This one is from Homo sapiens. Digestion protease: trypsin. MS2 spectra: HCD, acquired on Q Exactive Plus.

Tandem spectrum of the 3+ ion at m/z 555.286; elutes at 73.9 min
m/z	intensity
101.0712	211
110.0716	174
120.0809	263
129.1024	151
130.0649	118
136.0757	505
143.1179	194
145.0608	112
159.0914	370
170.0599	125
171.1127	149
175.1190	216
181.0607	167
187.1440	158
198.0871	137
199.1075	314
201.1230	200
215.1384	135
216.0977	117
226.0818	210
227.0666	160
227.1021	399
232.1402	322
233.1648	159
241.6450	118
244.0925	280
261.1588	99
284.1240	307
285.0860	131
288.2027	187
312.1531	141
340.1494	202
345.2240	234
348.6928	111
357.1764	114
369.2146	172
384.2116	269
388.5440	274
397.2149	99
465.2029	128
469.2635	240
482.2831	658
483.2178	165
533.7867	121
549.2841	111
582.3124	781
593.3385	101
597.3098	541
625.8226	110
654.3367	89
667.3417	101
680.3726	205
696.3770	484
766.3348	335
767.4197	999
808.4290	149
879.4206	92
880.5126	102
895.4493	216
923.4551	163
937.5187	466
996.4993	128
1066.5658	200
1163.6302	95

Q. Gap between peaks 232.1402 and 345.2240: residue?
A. The observed gap, 113.0838, agrees with the residue mass of leucine or isoleucine (L/I), 113.0841.

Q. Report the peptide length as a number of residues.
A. 16 residues long.

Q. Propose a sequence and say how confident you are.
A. QDLGSPEGIAVDHLGR (0.99)

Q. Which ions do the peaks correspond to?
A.
* 101.0712 = a1
* 110.0716 = imm. H
* 143.1179 = int LG-CO
* 145.0608 = int GS
* 171.1127 = int LG
* 175.1190 = y1
* 199.1075 = int PE-CO
* 216.0977 = a2
* 226.0818 = b2-H2O
* 227.0666 = b2-NH3
* 227.1021 = int PE
* 232.1402 = y2
* 241.6450 = y4²⁺
* 244.0925 = b2
* 284.1240 = int PEG
* 340.1494 = b3-NH3
* 345.2240 = y3
* 348.6928 = y6²⁺
* 357.1764 = b3
* 384.2116 = y7²⁺
* 469.2635 = y9²⁺
* 482.2831 = y4
* 483.2178 = b5-H2O
* 533.7867 = y10²⁺
* 549.2841 = precursor-H2O³⁺
* 582.3124 = y11²⁺
* 597.3098 = y5
* 625.8226 = y12²⁺
* 654.3367 = y13²⁺
* 696.3770 = y6
* 766.3348 = b8-H2O
* 767.4197 = y7
* 879.4206 = b9-H2O
* 937.5187 = y9
* 1066.5658 = y10

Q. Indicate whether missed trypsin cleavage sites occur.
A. None were missed.

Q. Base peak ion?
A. Assignment for m/z 767.4197: y7, i.e. the last 7 residues (AVDHLGR), charge 1+.

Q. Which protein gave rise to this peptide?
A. Nidogen-1 (NID1, P14543), residues 1018 to 1033.

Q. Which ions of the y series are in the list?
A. y1, y2, y3, y4, y5, y6, y7, y9, y10, y11, y12 and y13.